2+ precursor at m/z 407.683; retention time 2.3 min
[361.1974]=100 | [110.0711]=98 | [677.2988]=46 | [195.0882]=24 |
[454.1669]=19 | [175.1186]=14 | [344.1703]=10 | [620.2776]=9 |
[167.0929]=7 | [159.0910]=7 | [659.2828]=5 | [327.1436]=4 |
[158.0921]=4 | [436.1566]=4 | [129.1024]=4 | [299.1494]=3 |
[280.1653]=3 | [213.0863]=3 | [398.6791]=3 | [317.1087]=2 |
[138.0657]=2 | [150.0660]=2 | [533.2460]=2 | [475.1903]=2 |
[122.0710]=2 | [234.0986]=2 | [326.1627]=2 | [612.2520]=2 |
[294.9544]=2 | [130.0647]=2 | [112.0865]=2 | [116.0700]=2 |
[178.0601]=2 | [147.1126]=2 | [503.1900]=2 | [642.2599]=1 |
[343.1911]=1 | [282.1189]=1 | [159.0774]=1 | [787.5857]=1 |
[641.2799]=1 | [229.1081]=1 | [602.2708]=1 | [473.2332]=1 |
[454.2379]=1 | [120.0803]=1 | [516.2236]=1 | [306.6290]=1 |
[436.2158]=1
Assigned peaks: 110.0711: imm(H), 112.0865: imm(R-NH3), 158.0921: y1-NH3, 159.0910: imm(W), 167.0929: a2, 175.1186: y1, 195.0882: b2, 282.1189: b3, 317.1087: internal-GSGD, 344.1703: y2-NH3, 361.1974: y2, 398.6791: parent-H2O 2+, 436.1566: b5-H2O, 454.1669: b5, 516.2236: y4-NH3, 533.2460: y4, 602.2708: y5-H2O, 620.2776: y5, 659.2828: y6-H2O, 677.2988: y6
Assignment: HGSGDWR 99%
Modified residues: none
Monoisotopic mass: 813.3518 Da
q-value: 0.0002
Precursor neutral mass: 813.351 Da

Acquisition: Recorded for this sample: material: cells. Digestion protease: trypsin. The data come from Orbitrap Fusion Lumos.